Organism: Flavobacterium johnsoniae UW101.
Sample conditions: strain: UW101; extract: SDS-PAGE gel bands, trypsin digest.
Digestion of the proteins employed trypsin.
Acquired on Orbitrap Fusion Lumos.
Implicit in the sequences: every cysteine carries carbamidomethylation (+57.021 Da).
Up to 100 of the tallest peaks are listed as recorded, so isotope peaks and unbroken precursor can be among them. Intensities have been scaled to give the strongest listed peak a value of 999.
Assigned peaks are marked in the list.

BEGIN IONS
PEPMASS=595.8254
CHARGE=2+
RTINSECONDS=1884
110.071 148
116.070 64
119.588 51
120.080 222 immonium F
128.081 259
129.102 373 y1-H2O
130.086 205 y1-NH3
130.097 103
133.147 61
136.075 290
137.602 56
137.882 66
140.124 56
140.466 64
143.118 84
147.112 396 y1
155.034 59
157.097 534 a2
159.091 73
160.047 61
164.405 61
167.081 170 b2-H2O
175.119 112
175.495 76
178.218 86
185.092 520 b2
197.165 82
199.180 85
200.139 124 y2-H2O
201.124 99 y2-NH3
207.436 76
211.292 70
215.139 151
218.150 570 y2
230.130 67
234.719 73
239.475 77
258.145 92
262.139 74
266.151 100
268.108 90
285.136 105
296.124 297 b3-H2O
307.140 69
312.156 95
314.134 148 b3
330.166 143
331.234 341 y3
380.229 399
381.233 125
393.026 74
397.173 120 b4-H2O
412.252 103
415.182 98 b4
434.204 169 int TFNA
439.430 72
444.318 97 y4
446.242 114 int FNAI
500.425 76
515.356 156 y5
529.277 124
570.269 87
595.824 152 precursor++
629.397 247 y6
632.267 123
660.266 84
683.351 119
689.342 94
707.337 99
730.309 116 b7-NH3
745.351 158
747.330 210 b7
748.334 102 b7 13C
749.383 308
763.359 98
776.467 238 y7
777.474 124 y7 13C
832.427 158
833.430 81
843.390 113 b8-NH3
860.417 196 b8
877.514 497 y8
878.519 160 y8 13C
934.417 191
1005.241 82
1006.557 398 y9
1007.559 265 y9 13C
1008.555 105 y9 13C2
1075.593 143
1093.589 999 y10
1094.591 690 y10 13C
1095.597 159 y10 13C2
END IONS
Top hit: PSETFNAIIAK
Estimated probability: 0.99
Modified residues: none; Formula: C54H87N13O17; Mass error: +1.6 ppm; Backbone bonds with an ion: 10 of 10; Source protein: Isocitrate dehydrogenase [NADP] (Fjoh_2181, A5FHV4); Location: 728-738; Observed mass: 1189.636 Da; Order not shown by the fragments: none